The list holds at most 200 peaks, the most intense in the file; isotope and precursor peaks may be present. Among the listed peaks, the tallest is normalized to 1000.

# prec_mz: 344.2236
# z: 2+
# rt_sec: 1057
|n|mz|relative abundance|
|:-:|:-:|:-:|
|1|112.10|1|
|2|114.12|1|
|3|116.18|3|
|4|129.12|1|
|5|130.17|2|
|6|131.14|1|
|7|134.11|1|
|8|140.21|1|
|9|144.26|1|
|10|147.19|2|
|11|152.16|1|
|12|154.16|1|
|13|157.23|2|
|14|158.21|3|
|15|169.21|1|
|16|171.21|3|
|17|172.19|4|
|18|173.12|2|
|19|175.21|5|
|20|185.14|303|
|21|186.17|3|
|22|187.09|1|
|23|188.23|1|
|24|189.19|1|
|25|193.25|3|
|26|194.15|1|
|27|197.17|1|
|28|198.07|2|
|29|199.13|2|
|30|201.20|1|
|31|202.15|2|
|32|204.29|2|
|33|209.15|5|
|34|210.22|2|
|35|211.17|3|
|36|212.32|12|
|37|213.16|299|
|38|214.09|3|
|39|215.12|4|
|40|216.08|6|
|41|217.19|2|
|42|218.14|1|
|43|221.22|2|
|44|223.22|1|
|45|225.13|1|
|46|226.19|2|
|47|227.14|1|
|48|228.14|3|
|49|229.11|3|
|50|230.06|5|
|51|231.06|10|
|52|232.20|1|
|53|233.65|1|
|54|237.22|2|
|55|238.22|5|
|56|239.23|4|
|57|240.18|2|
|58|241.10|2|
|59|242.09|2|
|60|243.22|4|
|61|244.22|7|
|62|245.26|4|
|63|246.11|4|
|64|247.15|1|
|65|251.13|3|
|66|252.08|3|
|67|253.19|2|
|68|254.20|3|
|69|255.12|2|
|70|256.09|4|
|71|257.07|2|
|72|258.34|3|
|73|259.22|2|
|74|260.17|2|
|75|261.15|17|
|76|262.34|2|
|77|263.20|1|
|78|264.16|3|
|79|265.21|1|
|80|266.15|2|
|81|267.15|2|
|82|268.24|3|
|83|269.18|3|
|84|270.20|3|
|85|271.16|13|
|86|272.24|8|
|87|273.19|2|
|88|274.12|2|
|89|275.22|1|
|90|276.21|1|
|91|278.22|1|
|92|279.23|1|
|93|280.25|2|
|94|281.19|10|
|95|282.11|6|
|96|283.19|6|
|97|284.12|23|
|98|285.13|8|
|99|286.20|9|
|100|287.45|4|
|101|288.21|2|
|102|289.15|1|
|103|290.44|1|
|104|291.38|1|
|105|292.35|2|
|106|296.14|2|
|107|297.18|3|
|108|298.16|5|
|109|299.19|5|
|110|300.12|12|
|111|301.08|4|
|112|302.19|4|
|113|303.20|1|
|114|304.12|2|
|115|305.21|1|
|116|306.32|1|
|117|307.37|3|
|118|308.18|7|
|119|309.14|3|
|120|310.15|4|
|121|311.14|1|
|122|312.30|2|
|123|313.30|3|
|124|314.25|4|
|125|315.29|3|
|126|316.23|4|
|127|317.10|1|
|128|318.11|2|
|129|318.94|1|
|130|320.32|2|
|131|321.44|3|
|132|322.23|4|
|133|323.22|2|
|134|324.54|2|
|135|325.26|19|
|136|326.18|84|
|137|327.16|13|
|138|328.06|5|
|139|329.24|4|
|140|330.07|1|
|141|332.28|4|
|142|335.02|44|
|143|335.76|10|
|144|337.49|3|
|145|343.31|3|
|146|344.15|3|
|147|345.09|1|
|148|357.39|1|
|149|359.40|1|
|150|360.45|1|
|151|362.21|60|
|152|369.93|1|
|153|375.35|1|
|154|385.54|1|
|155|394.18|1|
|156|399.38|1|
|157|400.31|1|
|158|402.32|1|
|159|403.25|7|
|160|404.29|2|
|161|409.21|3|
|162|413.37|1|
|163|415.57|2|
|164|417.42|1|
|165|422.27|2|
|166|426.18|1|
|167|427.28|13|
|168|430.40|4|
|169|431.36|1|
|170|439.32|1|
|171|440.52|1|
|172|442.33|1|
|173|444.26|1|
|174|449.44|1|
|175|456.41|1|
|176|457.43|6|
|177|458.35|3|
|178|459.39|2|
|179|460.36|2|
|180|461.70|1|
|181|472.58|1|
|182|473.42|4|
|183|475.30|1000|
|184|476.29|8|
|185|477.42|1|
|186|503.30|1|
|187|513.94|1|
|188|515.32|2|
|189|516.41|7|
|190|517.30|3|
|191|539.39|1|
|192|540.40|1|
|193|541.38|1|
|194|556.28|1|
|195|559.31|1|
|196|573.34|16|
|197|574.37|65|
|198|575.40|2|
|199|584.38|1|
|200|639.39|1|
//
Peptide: IVITGGK, probability 95%
PTMs: none; Precursor error: -0.0 ppm; Measured neutral mass: 686.433 Da; Order not shown by the fragments: T4-K7
Peak assignments: 185.14 a2 | 213.16 b2 | 326.18 b3 | 362.21 y4 | 475.30 y5 | 476.29 y5 isotope | 574.37 y6 | 575.40 y6 isotope

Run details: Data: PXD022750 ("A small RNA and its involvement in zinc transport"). In terms of species, the sample is from Haloferax volcanii. Conditions of this sample: strain: H66; genotype: wild type; material: cells; extract: cytosolic fraction; medium: Hv-Ca medium with uracil; time: exponential phase (OD650 0.6-0.74). Digestion: trypsin. Spectra were recorded on LTQ Orbitrap Velos using CID fragmentation. MS2 resolution: low (0.5 m/z tolerance).